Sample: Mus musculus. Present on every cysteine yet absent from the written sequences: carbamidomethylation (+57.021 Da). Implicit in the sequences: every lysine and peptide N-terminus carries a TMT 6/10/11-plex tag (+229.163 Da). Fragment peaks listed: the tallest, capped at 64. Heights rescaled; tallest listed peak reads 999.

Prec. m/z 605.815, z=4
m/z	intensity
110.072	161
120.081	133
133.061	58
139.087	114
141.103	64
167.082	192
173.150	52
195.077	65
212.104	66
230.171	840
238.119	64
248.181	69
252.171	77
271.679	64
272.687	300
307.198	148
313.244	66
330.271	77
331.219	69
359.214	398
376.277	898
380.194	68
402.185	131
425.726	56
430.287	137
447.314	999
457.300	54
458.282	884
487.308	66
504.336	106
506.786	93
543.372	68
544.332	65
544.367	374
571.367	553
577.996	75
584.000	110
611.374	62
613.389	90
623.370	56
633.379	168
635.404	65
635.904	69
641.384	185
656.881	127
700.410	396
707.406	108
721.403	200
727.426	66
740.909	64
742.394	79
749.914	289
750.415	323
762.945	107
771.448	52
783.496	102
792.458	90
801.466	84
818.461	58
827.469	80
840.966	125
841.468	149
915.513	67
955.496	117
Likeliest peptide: EVIEAS(ph)DKEGLS(ph)PAK, 99%
Modifications: phosphorylation on S6 and phosphorylation on S12; Monoisotopic mass: 2419.2257 Da; Bond coverage: 8 of 14; From protein: Serine/threonine-protein kinase PRP4 homolog (Prp4k, Q61136); Residues: 83-97; Taxon: Mus musculus; Neutral mass: 2419.231 Da
Fragment annotation: 230.171: whole tag, 272.687: y3^2+, 307.198: y4-H3PO4^2+, 331.219: a1, 359.214: b1, 376.277: y1, 430.287: a2, 447.314: y2, 458.282: b2, 487.308: internal KE, 543.372: a3, 544.332: internal KEG, 544.367: y3, 571.367: b3, 613.389: y4-H3PO4, 635.404: y8-H3PO4^2+, 635.904: y8-H3PO4^2+ M+1, 656.881: b8-H3PO4^2+, 700.410: b4, 721.403: b9-H3PO4^2+, 749.914: b10-H3PO4^2+, 750.415: b10-H3PO4^2+ M+1, 771.448: b5, 783.496: y6-H3PO4, 955.496: b7-H3PO4